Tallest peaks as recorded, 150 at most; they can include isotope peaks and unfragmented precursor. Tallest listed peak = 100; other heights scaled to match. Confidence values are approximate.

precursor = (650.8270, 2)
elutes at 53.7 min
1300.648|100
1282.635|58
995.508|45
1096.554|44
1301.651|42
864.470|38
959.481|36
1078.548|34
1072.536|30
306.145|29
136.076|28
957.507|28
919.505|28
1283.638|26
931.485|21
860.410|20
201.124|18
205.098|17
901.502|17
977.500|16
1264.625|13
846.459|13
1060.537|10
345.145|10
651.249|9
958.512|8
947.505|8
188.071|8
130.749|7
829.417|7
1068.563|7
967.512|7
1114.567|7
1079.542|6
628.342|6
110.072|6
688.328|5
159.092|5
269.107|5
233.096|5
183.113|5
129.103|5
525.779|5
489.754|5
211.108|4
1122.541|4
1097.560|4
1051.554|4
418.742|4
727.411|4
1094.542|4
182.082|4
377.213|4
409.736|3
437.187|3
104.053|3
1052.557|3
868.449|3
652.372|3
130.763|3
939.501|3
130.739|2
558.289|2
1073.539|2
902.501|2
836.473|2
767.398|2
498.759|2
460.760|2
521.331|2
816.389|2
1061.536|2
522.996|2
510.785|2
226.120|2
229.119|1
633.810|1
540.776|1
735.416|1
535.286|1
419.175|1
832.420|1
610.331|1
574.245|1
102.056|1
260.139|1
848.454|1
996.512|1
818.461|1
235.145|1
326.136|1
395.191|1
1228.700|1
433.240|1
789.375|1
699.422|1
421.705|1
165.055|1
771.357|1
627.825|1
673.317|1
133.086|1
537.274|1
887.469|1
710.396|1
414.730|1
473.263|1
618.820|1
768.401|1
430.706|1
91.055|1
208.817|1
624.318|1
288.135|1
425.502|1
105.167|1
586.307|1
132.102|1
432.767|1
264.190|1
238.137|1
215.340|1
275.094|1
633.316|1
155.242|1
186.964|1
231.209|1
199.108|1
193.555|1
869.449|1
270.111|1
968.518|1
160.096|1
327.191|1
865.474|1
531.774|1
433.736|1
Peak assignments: parent 1300.648, b8 995.508, b9 1096.554, parent+i 1301.651, b7 864.470, b9-H2O 1078.548, y8 1072.536, y2 306.145, y7 957.507, a2 201.124, y1 205.098, b8-H2O 977.500, b7-H2O 846.459, y7+i 958.512, y6 829.417, a9 1068.563, a8 967.512, b9-H2O+i 1079.542, b5 628.342, H immonium 110.072, W immonium 159.092, internal-HM 269.107, internal-MT 233.096, b2-H2O 211.108, b9+i 1097.560, b6 727.411, y3 437.187, M immonium 104.053, y7-H2O 939.501, y8+i 1073.539, a7 836.473, internal-KRVH 521.331, b2 229.119, y3-H2O 419.175, b5-H2O 610.331, y4 574.245, a1 102.056, b8+i 996.512, b3-H2O 326.136, y5 673.317, y2-H2O 288.135, y9^2 586.307, internal-HM+i 270.111, a8+i 968.518, W immonium+i 160.096, b7+i 865.474
Proposed peptide: EVDKRVHMTW
ID confidence: confident, 99%
Other contenders: n/a
Chemical formula: C57H89N17O16S; Matched intensity: 56%; Bond coverage: 9 of 9; Organism: Homo sapiens

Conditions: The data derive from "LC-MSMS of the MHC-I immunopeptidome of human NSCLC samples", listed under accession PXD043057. The sample was prepared from Homo sapiens. The sample: material: lung tumor tissue; clinical group: non-small cell lung carcinoma; extract: MHC class I immunoprecipitation (W6/32), eluted peptides. Enzyme field: none; sample not digested. Instrument = orbitrap.